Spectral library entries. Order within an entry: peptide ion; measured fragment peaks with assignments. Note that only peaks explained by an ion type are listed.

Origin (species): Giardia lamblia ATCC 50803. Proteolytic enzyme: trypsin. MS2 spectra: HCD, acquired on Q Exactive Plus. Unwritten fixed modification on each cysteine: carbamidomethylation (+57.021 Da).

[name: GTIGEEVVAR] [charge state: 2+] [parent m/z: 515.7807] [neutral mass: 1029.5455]
#	ProductMz	Abund	label
1	86.097	100	immonium L/I
2	759.399	63	y7
3	573.336	16	y5
4	254.150	11	b3-H2O
5	702.378	10	y6
6	444.293	9	y4
7	159.076	9	b2
8	872.483	8	y8
9	175.119	7	y1
10	131.081	7	a2
11	345.224	7	y3
12	246.156	6	y2
13	171.112	5	IG internal
14	187.144	4	TI-CO internal
15	72.081	4	immonium V
16	187.071	3	GE internal
17	436.745	3	y8 2+
18	141.066	3	b2-H2O
19	741.387	3	y7-H2O
20	74.061	2	immonium T
21	84.045	2	immonium E-H2O
22	300.156	2	IGE internal
23	215.138	2	TI internal
24	272.160	2	b3
25	316.115	2	GEE internal
26	102.055	2	immonium E
27	143.118	1	IG-CO internal
28	555.326	1	y5-H2O
29	506.775	1	precursor-H2O 2+
30	742.380	1	y7-NH3
END
Match confidence: 0.99

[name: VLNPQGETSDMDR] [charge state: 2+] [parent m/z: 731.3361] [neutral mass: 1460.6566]
#	ProductMz	Abund	label
1	568.238	100	y10 2+
2	1135.469	84	y10
3	213.160	54	b2
4	910.357	51	y8
5	185.165	48	a2
6	175.119	31	y1
7	226.118	25	PQ internal
8	327.202	22	b3
9	724.292	21	y6
10	1249.520	16	y11
11	421.187	15	y3
12	1038.416	14	y9
13	228.134	13	LN internal
14	559.725	13	y10-NH3 2+
15	625.260	10	y11 2+
16	101.072	10	immonium Q
17	623.242	10	y5
18	853.340	9	y7
19	616.746	8	y11-NH3 2+
END
Match confidence: 0.99

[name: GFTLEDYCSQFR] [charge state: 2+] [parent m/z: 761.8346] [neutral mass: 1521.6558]
#	ProductMz	Abund	label
1	1104.439	100	y8
2	975.397	84	y7
3	306.145	63	b3
4	288.134	57	b3-H2O
5	860.371	57	y6
6	120.081	49	immonium F
7	205.097	43	b2
8	177.102	40	a2
9	136.076	40	immonium Y
10	697.306	38	y5
11	175.119	35	y1
12	1217.523	30	y9
13	537.278	29	y4
END
Match confidence: 0.99